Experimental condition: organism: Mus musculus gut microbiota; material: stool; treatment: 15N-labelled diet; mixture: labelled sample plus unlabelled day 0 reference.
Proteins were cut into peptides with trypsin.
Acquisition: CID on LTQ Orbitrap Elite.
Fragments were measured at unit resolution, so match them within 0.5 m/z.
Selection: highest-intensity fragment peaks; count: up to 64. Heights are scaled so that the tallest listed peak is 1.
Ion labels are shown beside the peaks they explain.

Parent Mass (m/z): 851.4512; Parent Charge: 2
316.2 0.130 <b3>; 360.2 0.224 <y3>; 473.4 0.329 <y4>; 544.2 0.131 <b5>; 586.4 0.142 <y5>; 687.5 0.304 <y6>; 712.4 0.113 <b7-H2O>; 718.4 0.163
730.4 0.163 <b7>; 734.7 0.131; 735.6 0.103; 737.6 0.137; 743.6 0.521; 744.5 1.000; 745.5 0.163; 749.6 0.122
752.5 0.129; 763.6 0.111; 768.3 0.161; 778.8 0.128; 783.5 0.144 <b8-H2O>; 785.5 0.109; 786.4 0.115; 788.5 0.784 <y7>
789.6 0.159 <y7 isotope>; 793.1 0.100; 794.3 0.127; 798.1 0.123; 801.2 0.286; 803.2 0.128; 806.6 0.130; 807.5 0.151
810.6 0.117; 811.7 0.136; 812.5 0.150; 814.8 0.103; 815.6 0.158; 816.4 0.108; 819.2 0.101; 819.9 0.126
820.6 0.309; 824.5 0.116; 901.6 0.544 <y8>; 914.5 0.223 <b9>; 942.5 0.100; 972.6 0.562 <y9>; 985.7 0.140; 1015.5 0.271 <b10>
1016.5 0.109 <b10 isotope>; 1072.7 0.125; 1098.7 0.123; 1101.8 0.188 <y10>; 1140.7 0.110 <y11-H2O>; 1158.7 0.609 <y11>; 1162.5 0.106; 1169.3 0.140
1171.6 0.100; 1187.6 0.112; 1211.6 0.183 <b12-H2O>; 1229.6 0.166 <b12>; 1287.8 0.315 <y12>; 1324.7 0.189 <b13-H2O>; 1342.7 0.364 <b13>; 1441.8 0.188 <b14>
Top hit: AEDVEGEALTTLIVNK 0.99
Molecular formula: C73H124N18O28 | Calculated mass: 1700.8832 Da | Mass error: +2.7 ppm | Intensity explained: 51% | Backbone bonds with an ion: 12 of 15 | Measured neutral mass: 1700.888 Da | Specificity: one end was not made by the enzyme